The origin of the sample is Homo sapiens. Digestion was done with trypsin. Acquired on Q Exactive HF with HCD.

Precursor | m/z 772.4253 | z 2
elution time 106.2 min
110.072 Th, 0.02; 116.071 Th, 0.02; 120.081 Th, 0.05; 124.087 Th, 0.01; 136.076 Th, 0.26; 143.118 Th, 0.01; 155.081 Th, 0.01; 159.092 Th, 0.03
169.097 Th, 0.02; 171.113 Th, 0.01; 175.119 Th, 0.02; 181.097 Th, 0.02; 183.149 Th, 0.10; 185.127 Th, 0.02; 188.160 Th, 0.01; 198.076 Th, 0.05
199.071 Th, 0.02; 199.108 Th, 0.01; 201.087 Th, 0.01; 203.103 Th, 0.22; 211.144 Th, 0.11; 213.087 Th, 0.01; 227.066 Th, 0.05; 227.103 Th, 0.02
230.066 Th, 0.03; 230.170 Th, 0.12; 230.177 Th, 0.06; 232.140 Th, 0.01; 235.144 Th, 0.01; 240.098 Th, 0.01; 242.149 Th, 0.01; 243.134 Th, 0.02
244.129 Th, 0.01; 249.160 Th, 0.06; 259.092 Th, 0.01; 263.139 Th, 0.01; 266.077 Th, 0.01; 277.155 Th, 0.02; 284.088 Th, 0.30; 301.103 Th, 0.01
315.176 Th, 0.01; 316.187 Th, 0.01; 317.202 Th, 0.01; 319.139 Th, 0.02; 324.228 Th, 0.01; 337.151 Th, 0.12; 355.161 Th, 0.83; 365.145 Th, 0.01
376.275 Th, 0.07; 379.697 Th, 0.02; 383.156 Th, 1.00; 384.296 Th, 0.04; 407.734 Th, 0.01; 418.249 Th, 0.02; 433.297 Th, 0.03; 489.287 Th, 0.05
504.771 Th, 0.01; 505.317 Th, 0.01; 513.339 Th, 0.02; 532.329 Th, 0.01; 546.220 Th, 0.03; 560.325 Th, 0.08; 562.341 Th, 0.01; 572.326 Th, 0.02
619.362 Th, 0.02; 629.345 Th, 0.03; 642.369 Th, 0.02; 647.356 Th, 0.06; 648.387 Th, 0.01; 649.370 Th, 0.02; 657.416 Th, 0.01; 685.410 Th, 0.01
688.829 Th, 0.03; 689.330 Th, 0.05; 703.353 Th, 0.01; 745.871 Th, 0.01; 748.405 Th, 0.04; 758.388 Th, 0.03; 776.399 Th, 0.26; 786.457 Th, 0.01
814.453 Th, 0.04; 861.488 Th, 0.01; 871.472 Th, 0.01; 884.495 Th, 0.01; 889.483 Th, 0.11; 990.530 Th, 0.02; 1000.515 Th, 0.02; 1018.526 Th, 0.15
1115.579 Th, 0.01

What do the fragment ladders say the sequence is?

A neutral mass of 1542.836 Da follows from the precursor at m/z 772.4253 with charge 2+.

We read the b series from the N-terminus, starting from a proton (1.007):
b1 317.202: +316.195 = S with the terminal +229.16
b2 418.249: +101.047 = T
b3 489.287: +71.038 = A
b4 560.325: +71.038 = A
b5 647.356: +87.031 = S
b6 776.399: +129.043 = E
b7 889.483: +113.084 = L/I
b8 1018.526: +129.043 = E
b9 1115.579: +97.053 = P
Step from the last b ion to MH+ less water: 410.25 = an unread stretch

Sequence with mass gaps: [TMT6plex]-STAASELEP(410.25 Da). L stands for leucine or isoleucine, which have the same mass.

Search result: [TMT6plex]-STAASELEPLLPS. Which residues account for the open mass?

- LLPS: calculated 410.253, observed 410.25
The whole peptide comes to 1542.834 Da, against 1542.836 measured.

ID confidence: almost certain
What each peak is:
203.103 → y2
316.187 → y3
317.202 → b1
418.249 → b2
489.287 → b3
560.325 → b4
647.356 → b5
776.399 → b6
889.483 → b7
1018.526 → b8
1115.579 → b9
629.345 → b5-H2O
758.388 → b6-H2O
871.472 → b7-H2O
1000.515 → b8-H2O
532.329 → a4
619.362 → a5
748.405 → a6
861.488 → a7
990.530 → a8
244.129 → internal TAA
324.228 → internal PLL
230.170 → whole tag